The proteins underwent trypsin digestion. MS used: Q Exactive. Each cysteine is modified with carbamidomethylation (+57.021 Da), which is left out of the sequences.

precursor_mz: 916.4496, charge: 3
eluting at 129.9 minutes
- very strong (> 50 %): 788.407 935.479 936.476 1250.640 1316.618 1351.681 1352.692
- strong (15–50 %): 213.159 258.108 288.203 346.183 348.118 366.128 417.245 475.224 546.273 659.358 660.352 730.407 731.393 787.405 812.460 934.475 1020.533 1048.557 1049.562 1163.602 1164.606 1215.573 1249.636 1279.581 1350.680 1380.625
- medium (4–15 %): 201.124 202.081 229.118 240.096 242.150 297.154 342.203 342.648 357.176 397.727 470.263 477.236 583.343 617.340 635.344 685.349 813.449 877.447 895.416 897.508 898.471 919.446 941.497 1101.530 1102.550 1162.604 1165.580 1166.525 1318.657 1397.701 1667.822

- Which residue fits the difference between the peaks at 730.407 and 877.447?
  Spacing 147.040 -> methionine (M) with oxidation, residue mass 147.035.

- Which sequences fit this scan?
    LVEQISNLEQNVTNCQM(ox)ALEELR (confident)

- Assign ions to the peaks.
  288.203  y2 +LR
417.245  y3 +E
730.407  y6 +ALE
877.447  y7 +M(ox)
1279.581  y10 +NCQ
1380.625  y11 +T
213.159  b2 +LV
342.203  b3 +E
470.263  b4 +Q
583.343  b5 +I
897.508  b8 +SNL
813.449  y7-64
1101.530  y9-64
1215.573  y10-64
1316.618  y11-64
1250.640  b11-18
1350.680  b12-17
357.176  internal VEQ

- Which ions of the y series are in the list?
  y2, y3, y6, y7, y10 and y11.

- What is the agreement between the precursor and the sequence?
  We calculate m/z 916.4495, so the error is +0.1 ppm.

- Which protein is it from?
  TRPM2 (MEDL_43346, A0A8S3TJJ3), residues 1217 to 1239.

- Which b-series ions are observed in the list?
  b2, b3, b4, b5 and b8.